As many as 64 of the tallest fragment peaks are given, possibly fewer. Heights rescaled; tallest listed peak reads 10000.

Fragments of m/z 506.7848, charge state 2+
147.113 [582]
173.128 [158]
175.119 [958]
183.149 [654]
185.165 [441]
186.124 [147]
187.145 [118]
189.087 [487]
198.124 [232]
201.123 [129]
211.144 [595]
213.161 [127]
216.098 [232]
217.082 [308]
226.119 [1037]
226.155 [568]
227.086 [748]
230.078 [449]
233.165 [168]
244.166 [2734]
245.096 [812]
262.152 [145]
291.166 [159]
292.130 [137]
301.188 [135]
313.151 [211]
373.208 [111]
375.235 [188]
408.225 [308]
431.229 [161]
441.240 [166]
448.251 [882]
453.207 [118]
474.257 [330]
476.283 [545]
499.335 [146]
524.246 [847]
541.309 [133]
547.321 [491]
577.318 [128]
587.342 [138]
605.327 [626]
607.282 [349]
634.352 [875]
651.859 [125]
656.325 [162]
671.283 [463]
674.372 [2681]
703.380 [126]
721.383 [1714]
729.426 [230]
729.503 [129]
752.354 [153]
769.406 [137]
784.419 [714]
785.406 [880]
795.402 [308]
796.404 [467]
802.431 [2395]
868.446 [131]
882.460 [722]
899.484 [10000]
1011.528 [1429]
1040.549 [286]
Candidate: LPQSITEPK
Assignment confidence: 99%
Formula: C45H77N11O15
Theoretical neutral mass: 1011.5601 Da
Intensity explained: 61%
Protein's organism: Mus musculus
Measured neutral mass: 1011.555 Da
Stretches of unproven order: none
Ion assignments: 147.113 [y1], 244.166 [y2], 373.208 [y3], 474.257 [y4], 587.342 [y5], 674.372 [y6], 802.431 [y7], 899.484 [y8], 211.144 [b2], 769.406 [b7], 226.155 [y2-H2O], 784.419 [y7-H2O], 785.406 [y7-NH3], 882.460 [y8-NH3], 441.240 [y8-H2O++], 408.225 [b4-H2O], 183.149 [a2], 173.128 [internal SI-CO], 198.124 [internal PQ-CO], 201.123 [internal SI], 216.098 [internal QS], 226.119 [internal PQ], 313.151 [internal PQS], 656.325 [internal PQSITE]

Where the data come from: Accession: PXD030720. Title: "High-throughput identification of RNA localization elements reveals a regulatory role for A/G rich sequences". This one is from Mus musculus. Conditions of this sample: material: RNA pull-down eluate from differentiated neuronal cell lysate; extract: desthiobiotinylated RNA affinity purification. The proteins underwent trypsin digestion. Instrument for these spectra: Q Exactive HF. Fragments with a clear isotope pattern were recalculated as singly charged ions.